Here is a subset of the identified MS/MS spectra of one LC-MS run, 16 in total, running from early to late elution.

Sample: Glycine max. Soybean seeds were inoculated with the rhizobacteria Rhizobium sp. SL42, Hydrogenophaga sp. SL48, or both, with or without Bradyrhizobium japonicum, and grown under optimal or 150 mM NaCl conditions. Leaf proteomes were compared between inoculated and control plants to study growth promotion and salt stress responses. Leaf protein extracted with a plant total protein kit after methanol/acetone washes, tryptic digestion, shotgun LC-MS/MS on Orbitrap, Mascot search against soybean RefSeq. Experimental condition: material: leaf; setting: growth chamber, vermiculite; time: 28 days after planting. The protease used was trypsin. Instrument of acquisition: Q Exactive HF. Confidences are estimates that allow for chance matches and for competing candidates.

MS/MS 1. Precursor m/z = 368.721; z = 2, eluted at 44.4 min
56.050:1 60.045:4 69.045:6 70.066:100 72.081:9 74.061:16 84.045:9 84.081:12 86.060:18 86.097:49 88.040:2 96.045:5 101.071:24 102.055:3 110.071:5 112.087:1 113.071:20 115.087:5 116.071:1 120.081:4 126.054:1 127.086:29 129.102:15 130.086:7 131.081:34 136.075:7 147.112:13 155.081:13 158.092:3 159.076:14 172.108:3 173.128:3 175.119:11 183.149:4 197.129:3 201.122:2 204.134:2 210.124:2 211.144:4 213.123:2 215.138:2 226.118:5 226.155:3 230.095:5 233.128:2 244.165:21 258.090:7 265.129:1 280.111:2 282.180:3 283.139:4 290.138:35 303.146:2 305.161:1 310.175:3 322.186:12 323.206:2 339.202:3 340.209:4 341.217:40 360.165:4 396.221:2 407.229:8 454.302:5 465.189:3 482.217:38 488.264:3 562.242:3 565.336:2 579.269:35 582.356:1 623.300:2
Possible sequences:
* GPQLPPK [99%]
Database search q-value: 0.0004
Observed mass: 735.427 Da
Residues the ladder does not order: none
Peak annotations: 147.112 [y1] | 244.165 [y2] | 341.217 [y3] | 454.302 [y4] | 582.356 [y5] | 340.209 [y6²⁺] | 155.081 [b2] | 283.139 [b3] | 396.221 [b4] | 129.102 [y1-H2O] | 130.086 [y1-NH3] | 226.155 [y2-H2O] | 323.206 [y3-H2O] | 565.336 [y5-NH3] | 265.129 [b3-H2O] | 127.086 [a2] | 183.149 [internal LP-CO] | 211.144 [internal LP] | 226.118 [internal PQ] | 339.202 [internal PQL] | 70.066 [imm(P)] | 84.045 [imm(Q-NH3)] | 84.081 [imm(K-NH3)] | 86.097 [imm(L/I)] | 101.071 [imm(Q)]

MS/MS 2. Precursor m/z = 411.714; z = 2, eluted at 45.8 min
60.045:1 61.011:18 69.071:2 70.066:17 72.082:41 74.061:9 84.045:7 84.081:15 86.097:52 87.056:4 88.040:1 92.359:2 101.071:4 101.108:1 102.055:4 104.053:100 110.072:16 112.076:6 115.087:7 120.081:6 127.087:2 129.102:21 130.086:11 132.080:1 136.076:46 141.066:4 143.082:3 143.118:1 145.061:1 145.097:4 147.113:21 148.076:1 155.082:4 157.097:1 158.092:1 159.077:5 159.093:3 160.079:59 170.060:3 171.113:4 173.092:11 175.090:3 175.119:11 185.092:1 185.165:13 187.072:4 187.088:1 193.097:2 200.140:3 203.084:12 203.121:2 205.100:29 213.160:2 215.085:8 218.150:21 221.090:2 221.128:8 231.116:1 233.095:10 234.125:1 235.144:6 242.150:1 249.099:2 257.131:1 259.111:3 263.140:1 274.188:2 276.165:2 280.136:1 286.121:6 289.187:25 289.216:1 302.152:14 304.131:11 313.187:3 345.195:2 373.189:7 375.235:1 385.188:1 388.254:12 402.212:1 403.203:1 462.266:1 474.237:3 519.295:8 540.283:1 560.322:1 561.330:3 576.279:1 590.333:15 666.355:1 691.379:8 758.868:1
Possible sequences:
* MTAMVAAK [99%]
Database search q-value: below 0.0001
Observed mass: 821.413 Da
Residues the ladder does not order: none
Peak annotations: 147.113 [y1] | 218.150 [y2] | 289.187 [y3] | 388.254 [y4] | 519.295 [y5] | 590.333 [y6] | 691.379 [y7] | 233.095 [b2] | 304.131 [b3] | 129.102 [y1-H2O] | 130.086 [y1-NH3] | 200.140 [y2-H2O] | 215.085 [b2-H2O] | 286.121 [b3-H2O] | 205.100 [a2] | 403.203 [precursor-NH3²⁺] | 115.087 [internal AA-CO] | 143.082 [internal AA] | 143.118 [internal VA-CO] | 145.097 [internal TA-CO] | 155.082 [internal TA-H2O] | 171.113 [internal VA] | 173.092 [internal TA] | 175.090 [internal AM-CO] | 203.084 [internal AM] | 203.121 [internal MV-CO] | 231.116 [internal MV] | 242.150 [internal VAA] | 302.152 [internal AMV] | 373.189 [internal AMVA] | 72.082 [imm(V)] | 74.061 [imm(T)] | 84.081 [imm(K-NH3)] | 101.108 [imm(K)] | 104.053 [imm(M)]

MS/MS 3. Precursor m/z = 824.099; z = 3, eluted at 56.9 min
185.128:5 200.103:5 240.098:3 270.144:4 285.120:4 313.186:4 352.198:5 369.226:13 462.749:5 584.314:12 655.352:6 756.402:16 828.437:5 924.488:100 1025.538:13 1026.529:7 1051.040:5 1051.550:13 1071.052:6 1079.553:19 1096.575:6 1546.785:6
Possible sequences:
* LAQGPGERPPAAQTATPATASQPPR [90%]
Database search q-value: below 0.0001
Observed mass: 2469.275 Da
Residues the ladder does not order: L1-A2, P5-T14, P17-A18, S21-Q22, P23-R25
Peak annotations: 369.226 [y3] | 584.314 [y5] | 655.352 [y6] | 756.402 [y7] | 924.488 [y9] | 462.749 [y9²⁺] | 1025.538 [y10] | 1096.575 [y11] | 1051.040 [y21²⁺] | 1079.553 [y22²⁺] | 185.128 [b2] | 313.186 [b3] | 1546.785 [b16] | 1071.052 [y22-NH3²⁺] | 352.198 [b4-H2O] | 200.103 [internal AQ] | 270.144 [internal ATP] | 1051.550 [y21²⁺ isotope]

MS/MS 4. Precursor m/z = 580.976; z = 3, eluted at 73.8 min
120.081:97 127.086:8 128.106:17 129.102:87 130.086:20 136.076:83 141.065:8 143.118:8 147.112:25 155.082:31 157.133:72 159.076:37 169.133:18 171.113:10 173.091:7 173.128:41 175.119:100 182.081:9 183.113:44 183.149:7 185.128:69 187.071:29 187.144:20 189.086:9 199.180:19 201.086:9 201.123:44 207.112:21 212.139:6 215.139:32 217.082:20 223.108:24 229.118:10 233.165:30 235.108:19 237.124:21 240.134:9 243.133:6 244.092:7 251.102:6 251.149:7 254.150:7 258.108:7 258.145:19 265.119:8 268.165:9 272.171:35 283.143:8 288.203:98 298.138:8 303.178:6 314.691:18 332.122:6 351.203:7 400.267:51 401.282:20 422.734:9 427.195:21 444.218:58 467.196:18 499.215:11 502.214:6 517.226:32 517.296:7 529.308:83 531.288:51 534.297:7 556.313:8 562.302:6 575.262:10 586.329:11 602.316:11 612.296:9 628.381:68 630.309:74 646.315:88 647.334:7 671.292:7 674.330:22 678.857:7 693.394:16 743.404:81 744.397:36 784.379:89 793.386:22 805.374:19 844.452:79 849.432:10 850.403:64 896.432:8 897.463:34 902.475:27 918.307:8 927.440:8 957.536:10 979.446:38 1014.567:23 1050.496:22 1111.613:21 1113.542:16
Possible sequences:
* KGESDLPGLTDVEKPR [99%]
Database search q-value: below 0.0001
Observed mass: 1739.906 Da
Residues the ladder does not order: K1-D5
Peak annotations: 175.119 [y1] | 272.171 [y2] | 400.267 [y3] | 529.308 [y4] | 628.381 [y5] | 314.691 [y5²⁺] | 743.404 [y6] | 844.452 [y7] | 422.734 [y7²⁺] | 957.536 [y8] | 1014.567 [y9] | 1111.613 [y10] | 556.313 [y10²⁺] | 517.226 [b5] | 630.309 [b6] | 784.379 [b8] | 897.463 [b9] | 1113.542 [b11] | 298.138 [b3-NH3] | 499.215 [b5-H2O] | 612.296 [b6-H2O] | 602.316 [a6] | 268.165 [internal LPG]

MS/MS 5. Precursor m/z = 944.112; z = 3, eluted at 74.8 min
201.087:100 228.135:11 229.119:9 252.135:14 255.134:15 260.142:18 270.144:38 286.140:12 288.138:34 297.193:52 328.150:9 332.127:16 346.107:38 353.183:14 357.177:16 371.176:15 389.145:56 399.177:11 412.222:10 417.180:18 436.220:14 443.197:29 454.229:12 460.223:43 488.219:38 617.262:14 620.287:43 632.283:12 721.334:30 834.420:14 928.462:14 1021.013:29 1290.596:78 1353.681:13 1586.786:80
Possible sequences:
* AEMGVESSPSPATPAKPTEEITKEEGSA [90%]
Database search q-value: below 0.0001
Observed mass: 2829.314 Da
Residues the ladder does not order: A1-E2, S7-S10, P11-T13, P14-K16, P17-E20, K23-A28
Peak annotations: 620.287 [y6] | 721.334 [y7] | 834.420 [y8] | 1290.596 [y12] | 1586.786 [y15] | 928.462 [y18²⁺] | 201.087 [b2] | 332.127 [b3] | 389.145 [b4] | 488.219 [b5] | 617.262 [b6] | 460.223 [a5] | 229.119 [internal VE] | 252.135 [internal PAT-H2O] | 270.144 [internal PAT] | 286.140 [internal GVE] | 288.138 [internal MGV] | 297.193 [internal PAK] | 328.150 [internal PTE] | 353.183 [internal PSPA] | 357.177 [internal SPAT] | 417.180 [internal EMGV] | 454.229 [internal PSPAT]

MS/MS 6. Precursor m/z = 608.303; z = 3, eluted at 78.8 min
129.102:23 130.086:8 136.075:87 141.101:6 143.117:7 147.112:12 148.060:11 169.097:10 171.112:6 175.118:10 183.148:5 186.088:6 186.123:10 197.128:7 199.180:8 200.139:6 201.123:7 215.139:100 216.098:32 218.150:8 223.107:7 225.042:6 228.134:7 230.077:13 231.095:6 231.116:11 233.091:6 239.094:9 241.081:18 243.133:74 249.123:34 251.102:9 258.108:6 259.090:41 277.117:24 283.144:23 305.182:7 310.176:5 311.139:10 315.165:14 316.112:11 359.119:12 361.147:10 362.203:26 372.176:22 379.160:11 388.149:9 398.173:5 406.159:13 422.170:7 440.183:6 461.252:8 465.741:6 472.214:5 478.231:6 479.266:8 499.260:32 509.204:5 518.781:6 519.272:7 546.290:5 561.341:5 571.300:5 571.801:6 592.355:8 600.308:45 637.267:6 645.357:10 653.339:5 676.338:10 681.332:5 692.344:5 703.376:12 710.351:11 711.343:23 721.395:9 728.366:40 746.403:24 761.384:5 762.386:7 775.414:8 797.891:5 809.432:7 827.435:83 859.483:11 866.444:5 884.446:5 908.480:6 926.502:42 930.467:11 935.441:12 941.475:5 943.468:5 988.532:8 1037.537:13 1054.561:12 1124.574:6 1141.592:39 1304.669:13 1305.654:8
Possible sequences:
* IEEFYSQVVQTHGSAK [99%]
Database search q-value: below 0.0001
Observed mass: 1821.887 Da
Residues the ladder does not order: I1-E2, F4-Y5
Peak annotations: 147.112 [y1] | 218.150 [y2] | 305.182 [y3] | 362.203 [y4] | 499.260 [y5] | 600.308 [y6] | 728.366 [y7] | 827.435 [y8] | 926.502 [y9] | 1054.561 [y10] | 1141.592 [y11] | 571.300 [y11²⁺] | 243.133 [b2] | 372.176 [b3] | 129.102 [y1-H2O] | 130.086 [y1-NH3] | 200.139 [y2-H2O] | 201.123 [y2-NH3] | 710.351 [y7-H2O] | 711.343 [y7-NH3] | 809.432 [y8-H2O] | 1037.537 [y10-NH3] | 518.781 [y10-H2O²⁺] | 519.272 [y10-NH3²⁺] | 1124.574 [y11-NH3] | 215.139 [a2] | 216.098 [internal SQ] | 223.107 [internal YS-CO] | 228.134 [internal QV] | 231.095 [internal EE-CO] | 233.091 [internal YS-H2O] | 241.081 [internal EE-H2O] | 249.123 [internal EF-CO] | 251.102 [internal YS] | 259.090 [internal EE] | 277.117 [internal EF] | 283.144 [internal FY-CO] | 311.139 [internal FY] | 315.165 [internal SQV] | 361.147 [internal YSQ-H2O] | 379.160 [internal YSQ] | 388.149 [internal EEF-H2O] | 398.173 [internal FYS] | 406.159 [internal EEF] | 422.170 [internal EFY-H2O] | 440.183 [internal EFY] | 478.231 [internal YSQV] | 136.075 [imm(Y)] | 571.801 [y11²⁺ isotope]

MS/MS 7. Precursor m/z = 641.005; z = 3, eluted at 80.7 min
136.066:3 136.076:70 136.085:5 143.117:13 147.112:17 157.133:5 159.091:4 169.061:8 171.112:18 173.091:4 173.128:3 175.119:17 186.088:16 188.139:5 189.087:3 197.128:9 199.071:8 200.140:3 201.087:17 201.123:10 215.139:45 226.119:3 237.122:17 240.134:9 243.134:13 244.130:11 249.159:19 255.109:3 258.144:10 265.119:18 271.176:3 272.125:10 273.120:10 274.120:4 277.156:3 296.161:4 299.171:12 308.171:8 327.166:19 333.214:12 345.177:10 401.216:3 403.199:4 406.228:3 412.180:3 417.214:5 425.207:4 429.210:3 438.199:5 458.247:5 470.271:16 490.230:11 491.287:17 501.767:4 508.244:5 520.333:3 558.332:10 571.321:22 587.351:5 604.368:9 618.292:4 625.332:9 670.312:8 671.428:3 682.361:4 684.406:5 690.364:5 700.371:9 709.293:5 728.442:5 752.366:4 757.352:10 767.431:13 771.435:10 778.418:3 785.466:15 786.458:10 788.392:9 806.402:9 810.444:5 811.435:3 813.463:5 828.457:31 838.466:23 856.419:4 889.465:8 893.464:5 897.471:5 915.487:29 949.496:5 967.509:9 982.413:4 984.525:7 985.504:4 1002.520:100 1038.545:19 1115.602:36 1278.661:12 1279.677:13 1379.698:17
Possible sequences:
* IGQSGVTYISSGSLTHSVK [99%]
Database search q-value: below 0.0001
Observed mass: 1919.993 Da
Residues the ladder does not order: I1-G2, S4-V6, S17-V18
Peak annotations: 147.112 [y1] | 333.214 [y3] | 470.271 [y4] | 571.321 [y5] | 684.406 [y6] | 771.435 [y7] | 828.457 [y8] | 915.487 [y9] | 458.247 [y9²⁺] | 1002.520 [y10] | 501.767 [y10²⁺] | 1115.602 [y11] | 1278.661 [y12] | 690.364 [y13²⁺] | 171.112 [b2] | 299.171 [b3] | 806.402 [b8] | 277.156 [y5-H2O²⁺] | 810.444 [y8-H2O] | 811.435 [y8-NH3] | 897.471 [y9-H2O] | 625.332 [b7-H2O] | 788.392 [b8-H2O] | 143.117 [a2] | 271.176 [a3] | 173.128 [internal VT-CO] | 186.088 [internal GQ] | 197.128 [internal LT-H2O] | 201.123 [internal VT] | 215.139 [internal LT] | 226.119 [internal SGV-H2O] | 237.122 [internal TY-CO] | 240.134 [internal GVT-H2O] | 244.130 [internal SGV] | 255.109 [internal GQS-H2O] | 258.144 [internal GVT] | 265.119 [internal TY] | 273.120 [internal GQS] | 345.177 [internal SGVT] | 136.076 [imm(Y)]

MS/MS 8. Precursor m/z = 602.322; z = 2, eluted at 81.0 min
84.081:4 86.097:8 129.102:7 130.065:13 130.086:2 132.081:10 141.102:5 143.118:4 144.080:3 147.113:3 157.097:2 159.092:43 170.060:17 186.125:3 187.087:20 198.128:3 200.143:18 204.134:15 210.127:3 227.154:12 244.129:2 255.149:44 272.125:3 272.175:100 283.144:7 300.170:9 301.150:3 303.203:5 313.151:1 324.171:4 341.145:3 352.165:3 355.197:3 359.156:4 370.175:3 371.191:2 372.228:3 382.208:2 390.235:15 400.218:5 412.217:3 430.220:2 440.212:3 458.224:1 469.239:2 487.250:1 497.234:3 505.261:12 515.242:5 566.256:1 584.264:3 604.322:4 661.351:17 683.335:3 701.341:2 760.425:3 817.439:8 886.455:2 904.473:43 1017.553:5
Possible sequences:
* WISGVGVDSVGK [99%]
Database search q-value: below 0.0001
Observed mass: 1202.629 Da
Residues the ladder does not order: G6-V7
Peak annotations: 147.113 [y1] | 204.134 [y2] | 303.203 [y3] | 390.235 [y4] | 505.261 [y5] | 661.351 [y7] | 760.425 [y8] | 817.439 [y9] | 904.473 [y10] | 1017.553 [y11] | 300.170 [b2] | 129.102 [y1-H2O] | 130.086 [y1-NH3] | 186.125 [y2-H2O] | 372.228 [y4-H2O] | 487.250 [y5-H2O] | 400.218 [y9-H2O²⁺] | 886.455 [y10-H2O] | 272.175 [a2] | 157.097 [internal GV] | 244.129 [internal SGV] | 272.125 [internal GVD] | 301.150 [internal SGVG] | 359.156 [internal GVDS] | 371.191 [internal VGVD] | 84.081 [imm(K-NH3)] | 86.097 [imm(L/I)] | 159.092 [imm(W)]

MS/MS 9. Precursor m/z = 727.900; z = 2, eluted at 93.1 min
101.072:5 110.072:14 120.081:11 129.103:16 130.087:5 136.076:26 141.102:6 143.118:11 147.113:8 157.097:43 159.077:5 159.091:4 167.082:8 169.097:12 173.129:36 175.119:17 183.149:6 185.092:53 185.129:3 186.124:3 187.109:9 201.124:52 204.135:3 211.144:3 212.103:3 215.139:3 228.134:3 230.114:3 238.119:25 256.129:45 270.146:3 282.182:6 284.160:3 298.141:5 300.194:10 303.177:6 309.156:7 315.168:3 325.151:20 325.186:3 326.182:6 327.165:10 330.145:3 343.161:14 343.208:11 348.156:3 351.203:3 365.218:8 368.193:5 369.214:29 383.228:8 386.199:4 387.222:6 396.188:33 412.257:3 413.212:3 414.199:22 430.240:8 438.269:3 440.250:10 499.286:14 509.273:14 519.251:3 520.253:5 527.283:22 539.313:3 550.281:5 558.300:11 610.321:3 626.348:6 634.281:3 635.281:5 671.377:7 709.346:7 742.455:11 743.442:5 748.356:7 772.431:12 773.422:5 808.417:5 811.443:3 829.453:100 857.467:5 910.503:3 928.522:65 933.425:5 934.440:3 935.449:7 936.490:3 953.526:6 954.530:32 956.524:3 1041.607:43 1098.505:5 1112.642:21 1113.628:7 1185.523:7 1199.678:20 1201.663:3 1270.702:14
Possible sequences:
* SPASALVGTLQSPAR [99%]
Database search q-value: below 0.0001
Observed mass: 1453.785 Da
Residues the ladder does not order: S1-P2, P13-A14
Peak annotations: 175.119 [y1] | 343.208 [y3] | 430.240 [y4] | 558.300 [y5] | 671.377 [y6] | 772.431 [y7] | 829.453 [y8] | 928.522 [y9] | 1041.607 [y10] | 1112.642 [y11] | 1199.678 [y12] | 1270.702 [y13] | 185.092 [b2] | 256.129 [b3] | 343.161 [b4] | 414.199 [b5] | 527.283 [b6] | 626.348 [b7] | 326.182 [y3-NH3] | 413.212 [y4-NH3] | 811.443 [y8-H2O] | 910.503 [y9-H2O] | 167.082 [b2-H2O] | 238.119 [b3-H2O] | 325.151 [b4-H2O] | 396.188 [b5-H2O] | 509.273 [b6-H2O] | 157.097 [a2] | 228.134 [a3] | 315.168 [a4] | 499.286 [a6] | 141.102 [internal PA-CO] | 159.077 [internal AS] | 169.097 [internal PA] | 185.129 [internal AL] | 212.103 [internal ASA-H2O] | 215.139 [internal TL] | 230.114 [internal ASA] | 327.165 [internal PASA] | 440.250 [internal PASAL] | 101.072 [imm(Q)]

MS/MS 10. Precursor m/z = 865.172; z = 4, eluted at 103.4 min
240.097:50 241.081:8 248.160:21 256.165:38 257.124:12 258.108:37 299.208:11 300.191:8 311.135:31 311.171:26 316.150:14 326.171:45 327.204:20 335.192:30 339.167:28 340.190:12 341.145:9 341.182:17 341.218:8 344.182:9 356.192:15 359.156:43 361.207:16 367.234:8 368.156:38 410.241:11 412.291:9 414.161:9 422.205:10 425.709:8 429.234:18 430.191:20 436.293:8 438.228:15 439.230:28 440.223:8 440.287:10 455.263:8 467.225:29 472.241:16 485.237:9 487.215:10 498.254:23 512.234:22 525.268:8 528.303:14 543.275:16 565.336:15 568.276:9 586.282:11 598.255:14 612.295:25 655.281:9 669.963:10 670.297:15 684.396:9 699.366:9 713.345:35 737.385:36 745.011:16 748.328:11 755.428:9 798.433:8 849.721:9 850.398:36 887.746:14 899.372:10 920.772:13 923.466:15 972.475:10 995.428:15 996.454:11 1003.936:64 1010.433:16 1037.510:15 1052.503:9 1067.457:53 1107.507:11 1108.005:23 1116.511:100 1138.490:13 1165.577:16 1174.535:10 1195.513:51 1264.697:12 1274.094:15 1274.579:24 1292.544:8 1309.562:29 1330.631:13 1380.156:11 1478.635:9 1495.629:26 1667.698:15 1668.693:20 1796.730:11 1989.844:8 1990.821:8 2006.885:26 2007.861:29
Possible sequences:
* ITEQAGVVLSLDPKPIEGDWNGAGC[Carbamidomethyl]HTNYSTK [99%]
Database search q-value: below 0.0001
Observed mass: 3456.659 Da
Residues the ladder does not order: I1-E3, G6-V7, S10-D12, P13-K14, P15-I16, G18-D19, T31-K32
Peak annotations: 248.160 [y2] | 335.192 [y3] | 498.254 [y4] | 612.295 [y5] | 713.345 [y6] | 850.398 [y7] | 425.709 [y7²⁺] | 1010.433 [y8] | 1067.457 [y9] | 1138.490 [y10] | 1195.513 [y11] | 598.255 [y11²⁺] | 1309.562 [y12] | 655.281 [y12²⁺] | 1495.629 [y13] | 748.328 [y13²⁺] | 1667.698 [y15] | 1796.730 [y16] | 2006.885 [y18] | 1003.936 [y18²⁺] | 1116.511 [y20²⁺] | 1274.094 [y23²⁺] | 849.721 [y23³⁺] | 1330.631 [y24²⁺] | 1380.156 [y25²⁺] | 972.475 [y27³⁺] | 344.182 [b3] | 472.241 [b4] | 543.275 [b5] | 699.366 [b7] | 798.433 [b8] | 1292.544 [y12-NH3] | 1989.844 [y18-NH3] | 995.428 [y18-NH3²⁺] | 1107.507 [y20-H2O²⁺] | 1108.005 [y20-NH3²⁺] | 326.171 [b3-H2O] | 525.268 [b5-H2O] | 240.097 [internal EQ-H2O] | 256.165 [internal GVV] | 257.124 [internal QAG] | 258.108 [internal EQ] | 300.191 [internal VLS] | 316.150 [internal SLD] | 327.204 [internal AGVV] | 341.145 [internal TEQ-H2O] | 341.182 [internal DPK] | 356.192 [internal QAGV] | 359.156 [internal TEQ] | 429.234 [internal LSLD] | 430.191 [internal TEQA] | 436.293 [internal PKPI] | 512.234 [internal PIEGD] | 565.336 [internal PKPIE] | 1668.693 [y15 isotope]

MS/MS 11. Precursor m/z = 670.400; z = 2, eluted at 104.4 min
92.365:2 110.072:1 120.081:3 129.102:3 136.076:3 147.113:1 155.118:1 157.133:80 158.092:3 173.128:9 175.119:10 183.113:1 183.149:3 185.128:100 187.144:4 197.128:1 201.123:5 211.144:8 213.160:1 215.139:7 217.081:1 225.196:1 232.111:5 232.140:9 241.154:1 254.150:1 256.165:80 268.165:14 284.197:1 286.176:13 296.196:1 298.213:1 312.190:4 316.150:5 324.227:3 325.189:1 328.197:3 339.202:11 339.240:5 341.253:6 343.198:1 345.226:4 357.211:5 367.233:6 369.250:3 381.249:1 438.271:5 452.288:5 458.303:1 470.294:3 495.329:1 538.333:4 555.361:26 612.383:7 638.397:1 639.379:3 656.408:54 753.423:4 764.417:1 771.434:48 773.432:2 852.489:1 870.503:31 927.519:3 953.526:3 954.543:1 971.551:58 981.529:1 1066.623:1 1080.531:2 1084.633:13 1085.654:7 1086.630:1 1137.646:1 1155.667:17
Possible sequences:
* AIALTVDTPILGR [99%]
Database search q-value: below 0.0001
Observed mass: 1338.785 Da
Residues the ladder does not order: A1-I2
Peak annotations: 175.119 [y1] | 232.140 [y2] | 345.226 [y3] | 458.303 [y4] | 555.361 [y5] | 656.408 [y6] | 771.434 [y7] | 870.503 [y8] | 971.551 [y9] | 1084.633 [y10] | 1155.667 [y11] | 185.128 [b2] | 256.165 [b3] | 369.250 [b4] | 470.294 [b5] | 158.092 [y1-NH3] | 328.197 [y3-NH3] | 538.333 [y5-NH3] | 638.397 [y6-H2O] | 639.379 [y6-NH3] | 753.423 [y7-H2O] | 852.489 [y8-H2O] | 1066.623 [y10-H2O] | 452.288 [b5-H2O] | 157.133 [a2] | 341.253 [a4] | 173.128 [internal TV-CO] | 183.113 [internal TV-H2O] | 183.149 [internal PI-CO] | 187.144 [internal LT-CO] | 197.128 [internal LT-H2O] | 201.123 [internal TV] | 211.144 [internal PI] | 215.139 [internal LT] | 217.081 [internal DT] | 268.165 [internal ALT-H2O] | 284.197 [internal ILG] | 286.176 [internal ALT] | 298.213 [internal IAL] | 312.190 [internal TPI] | 316.150 [internal TVD] | 324.227 [internal PIL] | 381.249 [internal PILG]

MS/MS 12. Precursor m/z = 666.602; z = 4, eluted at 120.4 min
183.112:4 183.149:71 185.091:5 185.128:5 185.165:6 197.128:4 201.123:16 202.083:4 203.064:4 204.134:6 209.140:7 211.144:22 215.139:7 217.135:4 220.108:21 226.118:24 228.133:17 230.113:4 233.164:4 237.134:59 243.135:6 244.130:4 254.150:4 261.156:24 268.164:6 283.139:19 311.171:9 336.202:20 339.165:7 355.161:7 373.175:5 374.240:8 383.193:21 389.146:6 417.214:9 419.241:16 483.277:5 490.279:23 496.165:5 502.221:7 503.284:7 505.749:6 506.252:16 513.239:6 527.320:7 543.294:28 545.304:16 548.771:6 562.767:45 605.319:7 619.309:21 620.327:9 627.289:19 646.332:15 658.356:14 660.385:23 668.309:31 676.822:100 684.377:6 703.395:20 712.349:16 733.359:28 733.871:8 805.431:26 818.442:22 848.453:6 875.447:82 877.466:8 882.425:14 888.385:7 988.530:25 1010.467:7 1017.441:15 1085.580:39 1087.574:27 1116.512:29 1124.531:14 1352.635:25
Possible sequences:
* VHVFHFDQNLDLLPIGDSLELNK [99%]
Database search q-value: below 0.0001
Observed mass: 2662.379 Da
Residues the ladder does not order: V1-H2, F6-D7, G16-D17, S18-L19, N22-K23
Peak annotations: 261.156 [y2] | 374.240 [y3] | 503.284 [y4] | 703.395 [y6] | 875.447 [y8] | 988.530 [y9] | 1085.580 [y10] | 543.294 [y10²⁺] | 237.134 [b2] | 336.202 [b3] | 483.277 [b4] | 620.327 [b5] | 882.425 [b7] | 505.749 [b8²⁺] | 1124.531 [b9] | 562.767 [b9²⁺] | 619.309 [b10²⁺] | 1352.635 [b11] | 676.822 [b11²⁺] | 733.359 [b12²⁺] | 244.130 [y2-NH3] | 668.309 [b11-NH3²⁺] | 209.140 [a2] | 183.112 [internal SL-H2O] | 183.149 [internal LP-CO] | 201.123 [internal SL] | 203.064 [internal DS] | 211.144 [internal LP] | 215.139 [internal LE-CO] | 228.133 [internal NL] | 243.135 [internal LE] | 268.164 [internal PIG] | 383.193 [internal PIGD]

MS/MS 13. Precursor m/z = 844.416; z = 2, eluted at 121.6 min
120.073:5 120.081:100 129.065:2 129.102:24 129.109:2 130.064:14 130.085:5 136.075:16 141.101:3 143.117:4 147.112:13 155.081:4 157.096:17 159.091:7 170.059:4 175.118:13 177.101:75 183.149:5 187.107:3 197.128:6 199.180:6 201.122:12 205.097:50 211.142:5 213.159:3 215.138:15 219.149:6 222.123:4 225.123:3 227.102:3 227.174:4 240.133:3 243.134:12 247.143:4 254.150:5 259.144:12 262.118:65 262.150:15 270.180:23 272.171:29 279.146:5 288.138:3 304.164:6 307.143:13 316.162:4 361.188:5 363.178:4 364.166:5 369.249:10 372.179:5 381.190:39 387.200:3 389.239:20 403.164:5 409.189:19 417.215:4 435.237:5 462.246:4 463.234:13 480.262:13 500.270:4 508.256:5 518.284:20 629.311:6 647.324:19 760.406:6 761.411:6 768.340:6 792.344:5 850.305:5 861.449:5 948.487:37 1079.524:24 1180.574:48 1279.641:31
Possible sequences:
* GFGFVTMSTIEELEK [99%]
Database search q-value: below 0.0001
Observed mass: 1686.817 Da
Residues the ladder does not order: G1-F2, L13-E14
Peak annotations: 147.112 [y1] | 389.239 [y3] | 518.284 [y4] | 647.324 [y5] | 760.406 [y6] | 861.449 [y7] | 948.487 [y8] | 1079.524 [y9] | 1180.574 [y10] | 1279.641 [y11] | 205.097 [b2] | 262.118 [b3] | 409.189 [b4] | 508.256 [b5] | 129.102 [y1-H2O] | 130.085 [y1-NH3] | 500.270 [y4-H2O] | 629.311 [y5-H2O] | 177.101 [a2] | 381.190 [a4] | 480.262 [a5] | 197.128 [internal TI-H2O] | 201.122 [internal VT] | 215.138 [internal TI] | 219.149 [internal FV-CO] | 225.123 [internal IE-H2O] | 243.134 [internal IE] | 247.143 [internal FV] | 304.164 [internal GFV] | 372.179 [internal IEE] | 120.081 [imm(F)]

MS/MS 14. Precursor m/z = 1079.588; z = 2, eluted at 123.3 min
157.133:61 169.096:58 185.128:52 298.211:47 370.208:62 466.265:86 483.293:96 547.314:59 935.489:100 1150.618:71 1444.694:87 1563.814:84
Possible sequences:
* ALLNAIGNLELTGPYAEALSK [90%]
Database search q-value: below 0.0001
Observed mass: 2157.161 Da
Residues the ladder does not order: A1-L2, N4-A5, I6-T12, G13-A16, E17-K21
Peak annotations: 547.314 [y5] | 935.489 [y9] | 185.128 [b2] | 298.211 [b3] | 483.293 [b5] | 466.265 [b5-NH3] | 157.133 [a2]

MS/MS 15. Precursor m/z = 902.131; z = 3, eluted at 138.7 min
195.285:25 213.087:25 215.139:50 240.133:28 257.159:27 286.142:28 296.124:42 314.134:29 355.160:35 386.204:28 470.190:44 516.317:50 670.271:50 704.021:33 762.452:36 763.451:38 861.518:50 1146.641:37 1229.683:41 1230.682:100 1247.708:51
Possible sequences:
* ITFPGEADEAPDTITGDIVFVLQQK [90%]
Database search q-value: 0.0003
Observed mass: 2703.371 Da
Residues the ladder does not order: I1-T2, F3-I14, G16-I18, F20-V21, L22-K25
Peak annotations: 516.317 [y4] | 762.452 [y6] | 861.518 [y7] | 1146.641 [y10] | 1247.708 [y11] | 215.139 [b2] | 257.159 [y2-H2O] | 386.204 [y3-NH3] | 1229.683 [y11-H2O] | 1230.682 [y11-NH3] | 213.087 [internal PD] | 286.142 [internal GDI] | 296.124 [internal PDT-H2O] | 314.134 [internal PDT] | 355.160 [internal PGEA] | 470.190 [internal PGEAD]

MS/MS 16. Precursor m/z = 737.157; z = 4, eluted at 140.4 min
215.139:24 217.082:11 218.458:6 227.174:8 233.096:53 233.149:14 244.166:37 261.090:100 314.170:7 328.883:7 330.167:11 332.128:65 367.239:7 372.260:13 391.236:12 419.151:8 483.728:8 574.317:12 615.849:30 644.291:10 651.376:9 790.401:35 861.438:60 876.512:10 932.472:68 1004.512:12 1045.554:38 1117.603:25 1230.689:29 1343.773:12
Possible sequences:
* MEALLSQNIHPVDILLLLAASESDKPK [90%]
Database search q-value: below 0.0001
Observed mass: 2944.599 Da
Residues the ladder does not order: M1-E2, L4-L17, S21-E22, S23-D24, P26-K27
Peak annotations: 244.166 [y2] | 372.260 [y3] | 574.317 [y5] | 790.401 [y7] | 861.438 [y8] | 932.472 [y9] | 1045.554 [y10] | 261.090 [b2] | 332.128 [b3] | 233.096 [a2] | 217.082 [internal SE] | 227.174 [internal LL] | 314.170 [internal EAL]